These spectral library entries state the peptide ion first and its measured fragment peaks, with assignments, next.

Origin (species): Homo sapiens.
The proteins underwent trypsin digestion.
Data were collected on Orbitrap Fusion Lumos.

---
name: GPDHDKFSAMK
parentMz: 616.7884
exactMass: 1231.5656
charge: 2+
MZ: [120.0797, 127.0855, 129.1011, 130.0852, 147.1115, 149.1253, 149.1328, 183.1476, 204.1329, 212.1015, 230.1115, 253.0913, 260.1970, 278.1509, 295.1379, 305.1800, 313.1492, 378.1738, 379.1685, 396.1848, 406.2272, 407.1609, 414.1949, 453.2049, 482.2334, 483.1664, 489.2273, 505.7351, 520.2675, 522.1917, 581.3005, 599.3101, 600.2967, 608.2877, 711.3770, 826.4039, 955.4221, 956.3823, 1086.4587, 1087.4489]
RelativeIntensity: [53, 34, 92, 76, 100, 29, 54, 19, 45, 61, 17, 21, 15, 33, 18, 75, 50, 21, 24, 41, 91, 16, 32, 21, 25, 17, 22, 28, 41, 28, 15, 86, 29, 16, 21, 24, 26, 24, 18, 16]
ann: ["imm F", "a2+", "y1-H2O+", "y1-NH3+", "y1+", null, null, null, null, null, null, null, null, "y2+", null, null, null, null, "a4+", null, null, "b4+", null, null, "y8++", null, null, null, null, "b5+", null, null, null, null, "y6+", "y7+", "b9+", null, "b10+", null]
Assignment confidence: 0.99

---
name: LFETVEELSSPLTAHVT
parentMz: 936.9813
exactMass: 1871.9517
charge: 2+
MZ: [169.4416, 173.1289, 233.1646, 237.1340, 247.5981, 261.1592, 299.1380, 327.1344, 356.1919, 360.1577, 398.1715, 473.2364, 528.2851, 572.2950, 619.3611, 702.3441, 706.3909, 738.4087, 739.4234, 825.4427, 912.4686, 1025.5627, 1154.5931, 1204.5835, 1283.6395, 1483.7650, 1484.7805, 1485.8435, 1539.4381]
RelativeIntensity: [17, 17, 100, 17, 21, 68, 40, 32, 56, 36, 32, 42, 35, 31, 25, 26, 22, 52, 37, 31, 61, 29, 22, 30, 68, 27, 32, 24, 26]
ann: [null, null, "a2+", "internal-HV", null, "b2+", null, null, "y3+", null, null, "b4-H2O+", "y5+", null, null, null, null, "y7+", null, "y8+", "y9+", "y10+", "y11+", null, "y12+", "y14+", "y14+ iso1", null, null]
Assignment confidence: 0.99